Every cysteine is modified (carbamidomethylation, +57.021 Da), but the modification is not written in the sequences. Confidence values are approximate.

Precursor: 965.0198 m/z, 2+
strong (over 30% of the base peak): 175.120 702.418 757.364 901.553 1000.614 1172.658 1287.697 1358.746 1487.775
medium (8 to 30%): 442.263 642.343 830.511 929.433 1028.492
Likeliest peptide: KALEEADGDVAKATEILR (99%)
Molecular formula: C82H141N23O30
Calculated monoisotopic mass: 1928.0215 Da
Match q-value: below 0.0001
Measured neutral mass: 1928.025 Da
Fragment ions: [(175.120, "y1"), (442.263, "b4"), (642.343, "b6"), (702.418, "y6"), (757.364, "b7"), (830.511, "y7"), (901.553, "y8"), (929.433, "b9"), (1000.614, "y9"), (1028.492, "b10"), (1172.658, "y11"), (1287.697, "y12"), (1358.746, "y13"), (1487.775, "y14")]

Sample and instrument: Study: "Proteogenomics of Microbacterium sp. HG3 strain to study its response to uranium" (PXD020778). Sampled organism(s): Microbacterium sp. Digestion protease: trypsin. Tandem mass spectra were obtained on Q Exactive HF.